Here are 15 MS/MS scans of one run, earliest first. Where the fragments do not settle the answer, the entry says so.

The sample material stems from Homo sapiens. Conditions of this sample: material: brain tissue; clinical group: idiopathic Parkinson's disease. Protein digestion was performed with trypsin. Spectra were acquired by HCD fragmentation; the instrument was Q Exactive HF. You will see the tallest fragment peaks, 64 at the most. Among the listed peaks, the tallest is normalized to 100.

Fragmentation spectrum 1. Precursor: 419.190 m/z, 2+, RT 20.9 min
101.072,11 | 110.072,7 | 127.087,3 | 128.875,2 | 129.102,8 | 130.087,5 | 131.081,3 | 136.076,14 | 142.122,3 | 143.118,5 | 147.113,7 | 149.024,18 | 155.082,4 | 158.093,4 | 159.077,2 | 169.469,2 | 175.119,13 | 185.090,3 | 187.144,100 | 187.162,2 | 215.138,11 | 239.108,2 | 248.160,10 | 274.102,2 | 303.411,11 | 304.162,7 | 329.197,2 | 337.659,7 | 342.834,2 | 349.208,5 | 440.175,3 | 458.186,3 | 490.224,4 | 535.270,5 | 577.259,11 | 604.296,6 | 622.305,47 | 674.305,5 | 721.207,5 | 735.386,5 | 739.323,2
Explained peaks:
* 136.076 = immonium Y
* 175.119 = y1
* 577.259 = y5
* 337.659 = y6 2+
* 304.162 = y2
* 674.305 = y6
* 490.224 = y4
* 158.093 = y1-NH3
Proposed peptides: {"YPSGEER": "90%"}
Calculated monoisotopic mass: 836.3664 Da; Protein's organism: Homo sapiens; Measured neutral mass: 836.365 Da

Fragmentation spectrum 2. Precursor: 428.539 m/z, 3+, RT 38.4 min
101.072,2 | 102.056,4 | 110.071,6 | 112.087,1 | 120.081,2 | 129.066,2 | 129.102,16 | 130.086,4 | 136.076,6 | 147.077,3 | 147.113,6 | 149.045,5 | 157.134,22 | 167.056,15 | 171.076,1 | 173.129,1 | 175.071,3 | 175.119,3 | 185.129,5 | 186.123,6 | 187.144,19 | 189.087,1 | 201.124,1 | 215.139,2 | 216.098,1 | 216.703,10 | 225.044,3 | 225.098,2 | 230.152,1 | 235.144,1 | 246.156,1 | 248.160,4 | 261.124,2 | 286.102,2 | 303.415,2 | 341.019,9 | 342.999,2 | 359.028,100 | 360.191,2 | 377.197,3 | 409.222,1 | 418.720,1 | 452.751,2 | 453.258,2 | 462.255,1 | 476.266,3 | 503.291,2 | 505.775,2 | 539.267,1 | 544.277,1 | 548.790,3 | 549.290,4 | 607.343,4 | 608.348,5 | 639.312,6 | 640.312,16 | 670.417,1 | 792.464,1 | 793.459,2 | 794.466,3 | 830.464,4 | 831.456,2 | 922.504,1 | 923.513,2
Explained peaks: none made
Proposed peptides: unassigned
Measured neutral mass: 1282.595 Da

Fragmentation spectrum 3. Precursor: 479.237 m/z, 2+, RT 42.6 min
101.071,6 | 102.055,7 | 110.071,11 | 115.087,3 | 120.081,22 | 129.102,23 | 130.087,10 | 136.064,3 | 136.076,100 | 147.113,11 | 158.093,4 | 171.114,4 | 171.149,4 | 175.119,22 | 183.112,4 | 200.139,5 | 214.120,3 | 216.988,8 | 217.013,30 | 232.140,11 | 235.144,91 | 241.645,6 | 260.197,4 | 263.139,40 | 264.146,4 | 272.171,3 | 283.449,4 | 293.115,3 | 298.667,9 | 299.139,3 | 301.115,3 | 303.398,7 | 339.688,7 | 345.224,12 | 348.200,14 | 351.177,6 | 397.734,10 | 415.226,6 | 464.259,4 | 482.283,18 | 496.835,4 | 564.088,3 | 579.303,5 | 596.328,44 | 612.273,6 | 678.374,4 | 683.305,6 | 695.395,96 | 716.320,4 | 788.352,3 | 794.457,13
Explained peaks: none made
Proposed peptides: unidentified
Measured neutral mass: 956.459 Da

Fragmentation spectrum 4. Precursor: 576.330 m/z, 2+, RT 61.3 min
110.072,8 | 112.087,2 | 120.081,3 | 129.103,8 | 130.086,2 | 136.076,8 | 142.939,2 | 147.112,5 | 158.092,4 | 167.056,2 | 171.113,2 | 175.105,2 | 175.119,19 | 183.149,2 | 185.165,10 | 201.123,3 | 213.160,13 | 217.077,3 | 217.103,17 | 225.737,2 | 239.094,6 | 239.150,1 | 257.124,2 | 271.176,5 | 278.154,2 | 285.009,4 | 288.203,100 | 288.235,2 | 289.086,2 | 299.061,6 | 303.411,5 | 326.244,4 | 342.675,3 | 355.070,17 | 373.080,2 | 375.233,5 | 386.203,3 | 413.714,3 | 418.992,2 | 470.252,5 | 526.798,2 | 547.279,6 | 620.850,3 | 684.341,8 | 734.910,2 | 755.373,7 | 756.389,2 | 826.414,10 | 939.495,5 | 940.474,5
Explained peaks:
* 213.160 = b2
* 826.414 = y6
* 185.165 = a2
* 129.103 = y1-H2O
* 136.076 = immonium Y
* 147.112 = y1
* 939.495 = y7
* 470.252 = y7 2+
* 326.244 = b3
* 413.714 = y6 2+
* 130.086 = y1-NH3
* 278.154 = y2
Proposed peptides: {"LVIKQEYMK": "55%", "something unlisted": "45%"}
Measured neutral mass: 1150.645 Da

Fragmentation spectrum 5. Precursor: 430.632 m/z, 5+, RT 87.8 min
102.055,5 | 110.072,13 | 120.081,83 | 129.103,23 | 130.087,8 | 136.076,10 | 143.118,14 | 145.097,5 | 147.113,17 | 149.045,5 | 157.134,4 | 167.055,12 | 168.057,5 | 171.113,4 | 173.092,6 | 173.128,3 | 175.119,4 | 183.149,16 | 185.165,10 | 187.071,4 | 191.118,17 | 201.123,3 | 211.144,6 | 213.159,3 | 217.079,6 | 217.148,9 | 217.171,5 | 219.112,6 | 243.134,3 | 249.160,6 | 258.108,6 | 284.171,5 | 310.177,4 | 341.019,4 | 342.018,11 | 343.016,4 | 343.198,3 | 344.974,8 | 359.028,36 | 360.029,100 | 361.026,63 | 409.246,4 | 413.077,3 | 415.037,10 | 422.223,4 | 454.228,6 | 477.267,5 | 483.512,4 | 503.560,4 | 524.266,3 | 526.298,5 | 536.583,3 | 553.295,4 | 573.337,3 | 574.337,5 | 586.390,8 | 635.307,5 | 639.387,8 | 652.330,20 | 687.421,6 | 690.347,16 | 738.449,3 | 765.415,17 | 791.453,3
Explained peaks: none made
Proposed peptides: unknown
Measured neutral mass: 2148.124 Da

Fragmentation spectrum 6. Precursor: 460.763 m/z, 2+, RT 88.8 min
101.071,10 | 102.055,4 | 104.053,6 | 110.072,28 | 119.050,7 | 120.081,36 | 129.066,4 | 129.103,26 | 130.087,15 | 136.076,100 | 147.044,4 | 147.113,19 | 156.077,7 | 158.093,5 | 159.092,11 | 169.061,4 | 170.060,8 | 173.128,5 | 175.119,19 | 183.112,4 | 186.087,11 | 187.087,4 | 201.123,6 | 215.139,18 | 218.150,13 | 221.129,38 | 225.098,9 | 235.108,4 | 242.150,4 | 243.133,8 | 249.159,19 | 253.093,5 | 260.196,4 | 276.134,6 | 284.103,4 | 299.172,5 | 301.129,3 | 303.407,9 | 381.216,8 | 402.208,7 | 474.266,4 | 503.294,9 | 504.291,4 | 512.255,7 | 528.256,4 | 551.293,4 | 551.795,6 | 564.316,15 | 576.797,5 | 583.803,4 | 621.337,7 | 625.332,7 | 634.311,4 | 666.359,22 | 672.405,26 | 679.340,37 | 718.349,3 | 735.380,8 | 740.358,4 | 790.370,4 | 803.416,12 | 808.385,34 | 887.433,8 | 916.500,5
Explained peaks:
* 221.129 = a2
* 120.081 = immonium F
* 672.405 = y6
* 175.119 = y1
* 158.093 = y1-NH3
* 102.055 = immonium E
* 504.291 = b5
Proposed peptides: {"TFALAELR": "25%", "TFGNLQLK": "15%", "something unlisted": "60%"}
Measured neutral mass: 919.511 Da

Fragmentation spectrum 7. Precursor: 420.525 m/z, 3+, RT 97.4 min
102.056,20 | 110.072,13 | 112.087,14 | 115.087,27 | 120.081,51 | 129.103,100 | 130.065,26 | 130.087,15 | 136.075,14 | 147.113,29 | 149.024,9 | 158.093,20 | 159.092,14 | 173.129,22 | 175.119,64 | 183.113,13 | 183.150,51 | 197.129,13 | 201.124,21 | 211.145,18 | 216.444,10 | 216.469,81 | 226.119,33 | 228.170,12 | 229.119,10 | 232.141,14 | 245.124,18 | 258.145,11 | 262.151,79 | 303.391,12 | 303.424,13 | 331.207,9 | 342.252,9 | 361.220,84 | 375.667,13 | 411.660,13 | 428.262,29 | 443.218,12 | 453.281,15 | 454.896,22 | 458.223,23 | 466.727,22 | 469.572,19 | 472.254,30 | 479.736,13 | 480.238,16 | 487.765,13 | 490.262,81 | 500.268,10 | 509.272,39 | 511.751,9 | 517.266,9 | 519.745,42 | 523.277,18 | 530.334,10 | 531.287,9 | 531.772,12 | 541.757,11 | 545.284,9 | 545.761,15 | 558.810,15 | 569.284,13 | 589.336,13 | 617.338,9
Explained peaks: none made
Proposed peptides: no reliable match
Measured neutral mass: 1258.553 Da

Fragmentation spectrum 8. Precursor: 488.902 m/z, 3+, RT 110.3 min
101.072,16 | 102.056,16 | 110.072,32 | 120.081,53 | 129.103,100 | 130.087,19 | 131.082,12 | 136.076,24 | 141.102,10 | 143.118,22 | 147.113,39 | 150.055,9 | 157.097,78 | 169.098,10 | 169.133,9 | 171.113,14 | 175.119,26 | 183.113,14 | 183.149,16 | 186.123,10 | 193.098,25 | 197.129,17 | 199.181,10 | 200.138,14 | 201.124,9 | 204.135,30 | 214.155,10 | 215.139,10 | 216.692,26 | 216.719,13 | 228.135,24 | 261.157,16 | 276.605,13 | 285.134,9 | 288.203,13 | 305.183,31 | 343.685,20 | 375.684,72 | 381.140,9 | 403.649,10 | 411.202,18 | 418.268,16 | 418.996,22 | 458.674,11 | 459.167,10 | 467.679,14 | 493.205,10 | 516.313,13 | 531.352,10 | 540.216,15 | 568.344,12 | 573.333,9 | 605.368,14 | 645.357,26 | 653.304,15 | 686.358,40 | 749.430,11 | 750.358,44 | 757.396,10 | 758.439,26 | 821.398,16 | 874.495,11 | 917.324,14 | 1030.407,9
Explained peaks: none made
Proposed peptides: no confident match
Measured neutral mass: 1463.684 Da

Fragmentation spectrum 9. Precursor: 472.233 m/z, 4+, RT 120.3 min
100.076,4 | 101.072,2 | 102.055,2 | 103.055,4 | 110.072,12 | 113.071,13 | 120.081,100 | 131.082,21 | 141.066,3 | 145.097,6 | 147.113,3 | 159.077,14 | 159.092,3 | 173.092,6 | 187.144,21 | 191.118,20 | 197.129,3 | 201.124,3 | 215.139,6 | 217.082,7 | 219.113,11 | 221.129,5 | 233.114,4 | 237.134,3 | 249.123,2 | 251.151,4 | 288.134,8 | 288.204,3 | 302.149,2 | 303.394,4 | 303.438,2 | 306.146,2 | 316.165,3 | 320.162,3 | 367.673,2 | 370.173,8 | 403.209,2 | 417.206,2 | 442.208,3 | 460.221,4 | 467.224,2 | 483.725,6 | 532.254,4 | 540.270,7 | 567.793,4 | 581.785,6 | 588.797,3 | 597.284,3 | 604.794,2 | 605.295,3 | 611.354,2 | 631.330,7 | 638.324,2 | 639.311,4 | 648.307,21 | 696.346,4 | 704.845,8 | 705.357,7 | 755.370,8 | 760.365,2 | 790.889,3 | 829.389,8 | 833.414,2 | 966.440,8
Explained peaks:
* 648.307 = y10 2+
* 540.270 = y8 2+
* 631.330 = y5
* 639.311 = y10-H2O 2+
* 316.165 = y5 2+
* 605.295 = y9 2+ 13C
* 102.055 = immonium E
* 604.794 = y9 2+
* 833.414 = y14-H2O 2+
Proposed peptides: {"TTISSTSEYERNRGER": "40%", "something unlisted": "60%"}
Measured neutral mass: 1884.903 Da

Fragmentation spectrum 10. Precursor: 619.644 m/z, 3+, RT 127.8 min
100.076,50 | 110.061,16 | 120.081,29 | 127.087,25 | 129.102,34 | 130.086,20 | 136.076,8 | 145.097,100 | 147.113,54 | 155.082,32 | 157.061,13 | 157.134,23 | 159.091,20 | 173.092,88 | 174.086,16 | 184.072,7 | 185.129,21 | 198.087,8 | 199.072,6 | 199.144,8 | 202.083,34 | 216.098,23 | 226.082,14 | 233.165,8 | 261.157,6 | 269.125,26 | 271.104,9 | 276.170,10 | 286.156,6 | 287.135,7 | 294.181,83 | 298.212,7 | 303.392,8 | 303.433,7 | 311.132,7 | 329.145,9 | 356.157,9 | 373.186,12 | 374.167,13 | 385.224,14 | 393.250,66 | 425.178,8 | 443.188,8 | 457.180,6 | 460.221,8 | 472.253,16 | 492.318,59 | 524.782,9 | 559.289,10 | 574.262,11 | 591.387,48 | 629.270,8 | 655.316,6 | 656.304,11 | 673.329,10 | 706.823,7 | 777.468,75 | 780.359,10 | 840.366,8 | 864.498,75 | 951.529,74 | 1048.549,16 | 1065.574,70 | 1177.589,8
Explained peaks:
* 147.113 = y1
* 129.102 = y1-H2O
* 120.081 = immonium F
* 157.134 = a2
* 185.129 = b2
* 130.086 = y1-NH3
* 656.304 = y11 2+
* 780.359 = y13 2+
* 840.366 = y7
* 298.212 = b3
* 706.823 = y12 2+
Proposed peptides: {"LAIFTDDIKMDSQMTK": "90%"}
Calculated monoisotopic mass: 1855.9060 Da; Protein's organism: Homo sapiens; Measured neutral mass: 1855.910 Da
Another precursor seems to contribute: ATNSSWVVVFK, 2+, precursor 619.33. Ions: b2 173.092, b3 287.135, y2 294.181, b4 374.167, y3 393.250, y4 492.318, y5 591.387, y6 777.468, y7 864.498, y8 951.529, y9 1065.574

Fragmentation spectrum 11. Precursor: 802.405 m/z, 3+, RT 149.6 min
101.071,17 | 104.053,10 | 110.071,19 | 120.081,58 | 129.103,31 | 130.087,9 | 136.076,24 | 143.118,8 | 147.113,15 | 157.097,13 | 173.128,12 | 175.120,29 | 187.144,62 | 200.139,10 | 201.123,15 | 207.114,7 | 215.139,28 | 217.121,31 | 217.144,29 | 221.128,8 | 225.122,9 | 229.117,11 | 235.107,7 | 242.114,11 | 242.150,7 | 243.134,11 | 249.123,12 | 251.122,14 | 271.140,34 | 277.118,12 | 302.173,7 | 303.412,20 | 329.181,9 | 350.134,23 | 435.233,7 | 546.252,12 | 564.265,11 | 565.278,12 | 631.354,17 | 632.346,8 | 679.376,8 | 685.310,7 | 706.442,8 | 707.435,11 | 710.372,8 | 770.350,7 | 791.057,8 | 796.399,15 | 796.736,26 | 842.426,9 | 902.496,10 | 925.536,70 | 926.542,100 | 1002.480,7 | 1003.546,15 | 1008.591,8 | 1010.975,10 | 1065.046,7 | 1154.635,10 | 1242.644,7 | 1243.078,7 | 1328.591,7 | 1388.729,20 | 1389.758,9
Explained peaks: none made
Proposed peptides: no confident match
Measured neutral mass: 2404.193 Da

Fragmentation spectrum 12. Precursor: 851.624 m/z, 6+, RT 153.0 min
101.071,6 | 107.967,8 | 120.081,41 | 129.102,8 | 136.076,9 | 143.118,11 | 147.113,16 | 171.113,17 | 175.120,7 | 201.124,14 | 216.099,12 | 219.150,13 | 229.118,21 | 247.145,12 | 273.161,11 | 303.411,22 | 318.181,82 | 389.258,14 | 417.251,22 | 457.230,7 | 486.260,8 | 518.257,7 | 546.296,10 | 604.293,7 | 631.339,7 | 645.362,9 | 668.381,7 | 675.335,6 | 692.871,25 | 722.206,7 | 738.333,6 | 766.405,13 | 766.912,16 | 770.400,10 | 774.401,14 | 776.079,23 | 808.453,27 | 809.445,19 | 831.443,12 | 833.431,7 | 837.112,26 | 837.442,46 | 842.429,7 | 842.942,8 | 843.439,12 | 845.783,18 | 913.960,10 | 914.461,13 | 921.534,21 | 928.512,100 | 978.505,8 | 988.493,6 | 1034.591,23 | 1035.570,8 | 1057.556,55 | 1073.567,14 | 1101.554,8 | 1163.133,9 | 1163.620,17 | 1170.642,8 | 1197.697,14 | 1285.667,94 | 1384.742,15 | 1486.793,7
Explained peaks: none made
Proposed peptides: unknown
Measured neutral mass: 5103.700 Da

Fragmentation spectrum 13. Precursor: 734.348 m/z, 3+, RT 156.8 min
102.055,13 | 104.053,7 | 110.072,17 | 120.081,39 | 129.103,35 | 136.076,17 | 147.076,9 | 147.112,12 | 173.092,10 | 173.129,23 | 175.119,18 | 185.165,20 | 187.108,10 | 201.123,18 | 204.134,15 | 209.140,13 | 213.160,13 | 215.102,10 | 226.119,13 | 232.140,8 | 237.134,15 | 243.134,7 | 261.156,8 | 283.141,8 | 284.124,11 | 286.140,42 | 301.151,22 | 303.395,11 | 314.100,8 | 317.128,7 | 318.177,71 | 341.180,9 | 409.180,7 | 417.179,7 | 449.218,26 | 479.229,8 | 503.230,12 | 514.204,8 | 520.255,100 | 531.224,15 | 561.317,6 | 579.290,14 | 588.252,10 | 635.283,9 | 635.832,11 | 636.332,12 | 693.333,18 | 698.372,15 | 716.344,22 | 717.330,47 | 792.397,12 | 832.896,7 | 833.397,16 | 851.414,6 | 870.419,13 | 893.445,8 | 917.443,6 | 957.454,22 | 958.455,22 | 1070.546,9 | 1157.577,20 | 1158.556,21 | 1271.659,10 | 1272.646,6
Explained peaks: none made
Proposed peptides: no reliable match
Measured neutral mass: 2200.022 Da

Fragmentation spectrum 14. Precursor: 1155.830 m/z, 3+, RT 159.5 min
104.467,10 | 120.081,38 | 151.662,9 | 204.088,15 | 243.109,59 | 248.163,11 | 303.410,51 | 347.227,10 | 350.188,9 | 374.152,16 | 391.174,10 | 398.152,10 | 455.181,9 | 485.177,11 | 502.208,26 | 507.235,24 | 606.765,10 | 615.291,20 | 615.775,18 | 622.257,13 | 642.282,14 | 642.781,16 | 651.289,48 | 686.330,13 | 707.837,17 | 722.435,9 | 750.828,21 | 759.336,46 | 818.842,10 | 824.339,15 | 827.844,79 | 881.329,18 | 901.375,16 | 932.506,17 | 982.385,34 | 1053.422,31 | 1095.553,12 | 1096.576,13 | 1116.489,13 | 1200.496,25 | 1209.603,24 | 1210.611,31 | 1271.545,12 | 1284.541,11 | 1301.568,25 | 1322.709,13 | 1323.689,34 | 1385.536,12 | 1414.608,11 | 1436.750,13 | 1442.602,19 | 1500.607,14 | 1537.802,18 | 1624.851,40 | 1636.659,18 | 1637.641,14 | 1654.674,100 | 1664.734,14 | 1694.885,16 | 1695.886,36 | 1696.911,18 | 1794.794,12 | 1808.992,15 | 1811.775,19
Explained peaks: none made
Proposed peptides: none found
Measured neutral mass: 3464.468 Da
Part of the spectrum fits: NQMQIASTLLNYGAETNIVTK, 2+, precursor 1155.09. Ions: b2 243.109, y3 347.227, b3 374.152, b4 502.208, b5 615.291, b6 686.330, y9 932.506, y11 1209.603, y16 1694.885

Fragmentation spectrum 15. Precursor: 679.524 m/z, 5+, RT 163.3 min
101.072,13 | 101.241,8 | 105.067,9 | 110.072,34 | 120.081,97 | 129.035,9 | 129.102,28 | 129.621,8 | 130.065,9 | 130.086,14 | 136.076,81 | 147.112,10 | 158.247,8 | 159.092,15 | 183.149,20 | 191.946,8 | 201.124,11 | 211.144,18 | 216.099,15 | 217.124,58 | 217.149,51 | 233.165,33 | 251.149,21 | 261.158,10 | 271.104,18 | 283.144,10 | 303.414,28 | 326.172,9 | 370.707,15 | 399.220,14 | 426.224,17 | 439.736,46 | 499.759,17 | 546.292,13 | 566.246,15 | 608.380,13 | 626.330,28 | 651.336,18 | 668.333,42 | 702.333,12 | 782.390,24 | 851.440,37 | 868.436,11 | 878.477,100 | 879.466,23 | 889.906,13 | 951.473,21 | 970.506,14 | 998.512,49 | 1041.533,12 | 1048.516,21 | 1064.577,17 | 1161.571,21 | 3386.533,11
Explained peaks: none made
Proposed peptides: unidentified
Measured neutral mass: 3392.584 Da